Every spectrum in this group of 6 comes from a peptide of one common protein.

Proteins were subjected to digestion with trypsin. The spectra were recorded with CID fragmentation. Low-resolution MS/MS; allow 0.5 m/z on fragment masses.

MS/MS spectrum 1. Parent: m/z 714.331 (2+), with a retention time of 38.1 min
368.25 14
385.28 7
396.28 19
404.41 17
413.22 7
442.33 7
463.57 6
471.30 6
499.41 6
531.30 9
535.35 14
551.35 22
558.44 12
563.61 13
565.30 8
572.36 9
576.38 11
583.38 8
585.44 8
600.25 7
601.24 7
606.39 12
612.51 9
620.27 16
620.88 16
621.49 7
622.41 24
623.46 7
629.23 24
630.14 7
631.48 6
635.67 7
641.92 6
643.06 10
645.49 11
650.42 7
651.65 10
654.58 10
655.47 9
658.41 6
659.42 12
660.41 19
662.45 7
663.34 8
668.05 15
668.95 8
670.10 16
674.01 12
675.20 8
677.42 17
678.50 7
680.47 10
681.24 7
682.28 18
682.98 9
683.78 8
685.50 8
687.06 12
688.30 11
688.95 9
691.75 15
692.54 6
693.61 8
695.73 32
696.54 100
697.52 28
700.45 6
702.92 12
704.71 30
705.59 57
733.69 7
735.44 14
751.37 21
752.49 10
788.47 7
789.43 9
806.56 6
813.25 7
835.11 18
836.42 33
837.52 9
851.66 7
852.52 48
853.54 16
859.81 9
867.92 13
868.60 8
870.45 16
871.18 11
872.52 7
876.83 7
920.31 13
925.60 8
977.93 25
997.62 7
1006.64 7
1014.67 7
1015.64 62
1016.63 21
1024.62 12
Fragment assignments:
385.28,a5
396.28,b5-17
404.41,y3
413.22,b5
551.35,y4
572.36,y9^2+
576.38,b6
622.41,y5
623.46,y5 iso1
659.42,b7-18
660.41,b7-17
677.42,b7
678.50,b7 iso1
705.59,parent-18^2+
751.37,y6
752.49,y6 iso1
788.47,b8-18
789.43,b8-17
806.56,b8
852.52,y7
853.54,y7 iso1
997.62,y8-18
1015.64,y8
1016.63,y8 iso1
1024.62,b10
Call: GLGGQYTEAM(+15.99)QTR (very high)

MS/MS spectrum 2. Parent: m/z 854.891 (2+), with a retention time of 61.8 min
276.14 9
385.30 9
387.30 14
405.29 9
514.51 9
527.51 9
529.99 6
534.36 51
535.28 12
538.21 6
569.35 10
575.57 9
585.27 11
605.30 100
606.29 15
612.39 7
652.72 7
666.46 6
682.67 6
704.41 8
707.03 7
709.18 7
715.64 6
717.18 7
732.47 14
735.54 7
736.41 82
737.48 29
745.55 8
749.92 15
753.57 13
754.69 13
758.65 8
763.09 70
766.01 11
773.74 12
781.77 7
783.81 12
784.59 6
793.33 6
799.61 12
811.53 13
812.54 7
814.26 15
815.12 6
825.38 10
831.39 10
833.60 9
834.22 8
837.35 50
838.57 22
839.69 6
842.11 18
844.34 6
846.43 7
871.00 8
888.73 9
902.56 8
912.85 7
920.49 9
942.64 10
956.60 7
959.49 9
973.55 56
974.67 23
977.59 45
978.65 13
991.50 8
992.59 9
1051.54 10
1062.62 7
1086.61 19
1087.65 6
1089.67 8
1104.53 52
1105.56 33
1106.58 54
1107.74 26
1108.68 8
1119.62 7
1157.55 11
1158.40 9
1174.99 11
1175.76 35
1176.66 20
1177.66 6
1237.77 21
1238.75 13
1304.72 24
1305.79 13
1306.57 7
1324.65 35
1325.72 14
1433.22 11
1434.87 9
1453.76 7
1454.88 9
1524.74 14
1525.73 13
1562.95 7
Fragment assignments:
276.14,y2
385.30,b4
387.30,y3-18
405.29,y3
534.36,y4
535.28,y4 iso1
605.30,y5
606.29,y5 iso1
704.41,a7
732.47,b7
736.41,y6
737.48,y6 iso1
763.09,y13^2+
956.60,b9-17
973.55,b9
974.67,b9 iso1
977.59,y8
978.65,y8 iso1
1086.61,b10-18
1089.67,y9-17
1104.53,b10
1105.56,b10 iso1
1106.58,y9
1107.74,y9 iso1
1157.55,b11-18
1158.40,b11-18 iso1
1175.76,b11
1176.66,b11 iso1
1237.77,y10
1238.75,y10 iso1
1304.72,b12
1305.79,b12 iso1
1324.65,y11
1325.72,y11 iso1
1453.76,y12
1524.74,y13
1525.73,y13 iso1
1562.95,b14
Call: AIAESMEQIMAEEEK (very high)

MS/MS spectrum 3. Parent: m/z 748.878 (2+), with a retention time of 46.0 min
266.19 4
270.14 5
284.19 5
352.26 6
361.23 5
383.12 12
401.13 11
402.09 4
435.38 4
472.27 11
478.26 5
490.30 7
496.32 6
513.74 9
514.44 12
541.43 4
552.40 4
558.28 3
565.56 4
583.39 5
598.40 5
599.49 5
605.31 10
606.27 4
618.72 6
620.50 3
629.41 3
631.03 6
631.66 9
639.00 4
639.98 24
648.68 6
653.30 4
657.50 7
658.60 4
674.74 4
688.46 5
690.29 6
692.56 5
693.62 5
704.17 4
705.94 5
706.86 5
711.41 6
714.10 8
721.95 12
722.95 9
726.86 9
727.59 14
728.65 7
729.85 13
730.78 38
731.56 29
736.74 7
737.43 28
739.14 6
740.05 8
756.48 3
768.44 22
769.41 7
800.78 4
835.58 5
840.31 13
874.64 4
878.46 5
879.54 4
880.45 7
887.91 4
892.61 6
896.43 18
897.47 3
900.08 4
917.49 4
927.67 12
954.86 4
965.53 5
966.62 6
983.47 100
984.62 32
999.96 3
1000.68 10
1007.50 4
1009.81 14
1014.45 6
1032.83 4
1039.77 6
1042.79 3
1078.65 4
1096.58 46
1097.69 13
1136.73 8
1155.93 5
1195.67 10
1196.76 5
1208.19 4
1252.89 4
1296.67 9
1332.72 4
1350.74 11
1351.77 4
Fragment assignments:
284.19,b3-18
361.23,y3
472.27,y4-18
490.30,y4
496.32,b5-18
514.44,b5
583.39,b6-18
598.40,y10^2+
605.31,y5
606.27,y5 iso1
639.98,y11-18^2+
711.41,b7-18
768.44,y6
769.41,y6 iso1
878.46,y7-18
892.61,b8
896.43,y7
897.47,y7 iso1
965.53,y8-18
983.47,y8
984.62,y8 iso1
1007.50,b9
1078.65,y9-18
1096.58,y9
1097.69,y9 iso1
1136.73,b10
1195.67,y10
1196.76,y10 iso1
1296.67,y11
1332.72,b12-18
1350.74,b12
1351.77,b12 iso1
Call: ISTVISQYDEDVK (very high)

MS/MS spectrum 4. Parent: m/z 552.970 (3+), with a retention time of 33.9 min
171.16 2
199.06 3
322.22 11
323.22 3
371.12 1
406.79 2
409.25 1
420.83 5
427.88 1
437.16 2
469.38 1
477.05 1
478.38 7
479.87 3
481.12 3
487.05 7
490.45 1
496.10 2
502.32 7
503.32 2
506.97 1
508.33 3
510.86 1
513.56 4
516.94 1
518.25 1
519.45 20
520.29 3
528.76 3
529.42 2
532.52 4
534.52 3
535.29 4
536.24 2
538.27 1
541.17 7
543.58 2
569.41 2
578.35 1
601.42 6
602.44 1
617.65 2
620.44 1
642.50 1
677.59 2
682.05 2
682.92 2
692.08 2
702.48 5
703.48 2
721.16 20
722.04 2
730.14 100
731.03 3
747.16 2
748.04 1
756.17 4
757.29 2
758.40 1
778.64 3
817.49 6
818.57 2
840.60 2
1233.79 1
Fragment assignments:
171.16,a2
199.06,b2
420.83,b8^2+
478.38,b9^2+
502.32,y4
519.45,y9^2+
528.76,b10^2+
601.42,y5
617.65,y11^2+
702.48,y6
703.48,y6 iso1
721.16,y13-18^2+
730.14,y13^2+
756.17,b14^2+
778.64,y14^2+
817.49,y7
818.57,y7 iso1
Call: TPPKPVGYDTVNLQK (very high)

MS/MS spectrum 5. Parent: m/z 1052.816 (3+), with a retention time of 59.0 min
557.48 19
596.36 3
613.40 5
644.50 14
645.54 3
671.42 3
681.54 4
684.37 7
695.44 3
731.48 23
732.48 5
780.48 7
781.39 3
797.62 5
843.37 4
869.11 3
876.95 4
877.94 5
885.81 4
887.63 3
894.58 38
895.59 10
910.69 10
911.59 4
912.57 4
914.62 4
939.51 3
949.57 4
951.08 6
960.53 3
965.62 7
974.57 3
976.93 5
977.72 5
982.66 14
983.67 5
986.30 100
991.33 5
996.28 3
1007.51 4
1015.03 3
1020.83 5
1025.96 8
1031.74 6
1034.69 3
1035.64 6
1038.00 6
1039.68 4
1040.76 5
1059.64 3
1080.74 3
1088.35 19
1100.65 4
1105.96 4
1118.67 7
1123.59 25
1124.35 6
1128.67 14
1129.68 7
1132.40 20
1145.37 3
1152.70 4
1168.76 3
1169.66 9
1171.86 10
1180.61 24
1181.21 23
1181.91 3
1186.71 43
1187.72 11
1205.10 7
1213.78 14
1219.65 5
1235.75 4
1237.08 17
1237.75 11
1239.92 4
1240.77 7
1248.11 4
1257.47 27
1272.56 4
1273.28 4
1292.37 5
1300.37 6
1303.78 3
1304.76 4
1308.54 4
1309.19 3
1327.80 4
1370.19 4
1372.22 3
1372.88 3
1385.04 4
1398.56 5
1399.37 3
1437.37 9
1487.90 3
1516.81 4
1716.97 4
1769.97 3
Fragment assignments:
557.48,y5
596.36,b6-17
613.40,b6
644.50,y6
645.54,y6 iso1
731.48,y7
732.48,y7 iso1
780.48,b8-17
781.39,b8-17 iso1
797.62,b8
894.58,y8
895.59,y8 iso1
951.08,b18^2+
965.62,b10-17
982.66,b10
983.67,b10 iso1
986.30,y17^2+
1039.68,b11
1059.64,y18^2+
1088.35,y19^2+
1123.59,y20^2+
1128.67,y10
1129.68,y10 iso1
1132.40,b21^2+
1169.66,b12-17
1171.86,y21-18^2+
1180.61,y21^2+
1186.71,b12
1187.72,b12 iso1
1213.78,b22^2+
1237.08,y22^2+
1257.47,b23^2+
1372.22,y25^2+
1516.81,y13
1769.97,b17
Call: NAVEQAALNAGM(+15.99)PTQQEMQAYYSSPVDAR (very high)

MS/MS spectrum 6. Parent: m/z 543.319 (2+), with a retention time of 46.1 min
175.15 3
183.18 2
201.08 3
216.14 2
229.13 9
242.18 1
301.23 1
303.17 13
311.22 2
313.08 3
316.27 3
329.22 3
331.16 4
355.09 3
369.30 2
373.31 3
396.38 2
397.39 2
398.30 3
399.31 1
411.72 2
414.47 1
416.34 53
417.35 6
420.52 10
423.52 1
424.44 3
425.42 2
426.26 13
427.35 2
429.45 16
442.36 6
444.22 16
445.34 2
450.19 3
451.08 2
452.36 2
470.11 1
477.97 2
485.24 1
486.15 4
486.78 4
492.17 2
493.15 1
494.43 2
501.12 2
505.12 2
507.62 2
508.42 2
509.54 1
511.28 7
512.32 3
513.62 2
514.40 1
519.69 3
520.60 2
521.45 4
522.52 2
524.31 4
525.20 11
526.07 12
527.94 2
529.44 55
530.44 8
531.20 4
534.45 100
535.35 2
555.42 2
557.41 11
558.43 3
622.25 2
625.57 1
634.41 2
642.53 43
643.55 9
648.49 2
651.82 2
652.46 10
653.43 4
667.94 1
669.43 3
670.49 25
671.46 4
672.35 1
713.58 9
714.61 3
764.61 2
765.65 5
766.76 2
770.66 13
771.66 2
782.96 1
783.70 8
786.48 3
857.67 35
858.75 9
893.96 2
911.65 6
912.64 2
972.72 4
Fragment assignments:
175.15,y1
229.13,b2
303.17,y2
316.27,b3
373.31,b4
398.30,y3-18
416.34,y3
417.35,y3 iso1
420.52,y8-18^2+
426.26,b5-18
427.35,b5-18 iso1
429.45,y8^2+
444.22,b5
445.34,b5 iso1
529.44,y4
530.44,y4 iso1
534.45,parent-18^2+
557.41,b6
558.43,b6 iso1
642.53,y5
643.55,y5 iso1
652.46,b7-18
653.43,b7-18 iso1
670.49,b7
671.46,b7 iso1
713.58,y6
714.61,y6 iso1
765.65,b8-18
766.76,b8-18 iso1
770.66,y7
771.66,y7 iso1
783.70,b8
857.67,y8
858.75,y8 iso1
911.65,b9
912.64,b9 iso1
972.72,y9
Call: LDSGALIIQR (very high)

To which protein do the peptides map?
Uncharacterized protein (SAMN02745229_02497, A0A1M5ZNI9, Butyrivibrio fibrisolvens).

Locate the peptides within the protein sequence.
NAVEQAALNAGMPTQQEMQAYYSSPVDAR (245-273), GLGGQYTEAMQTR (390-402), TPPKPVGYDTVNLQK (433-447), AIAESMEQIMAEEEK (448-462), ISTVISQYDEDVK (576-588), LDSGALIIQR (1065-1074).

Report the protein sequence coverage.
The peptides include 95 of the 1225 residues of the protein (8%).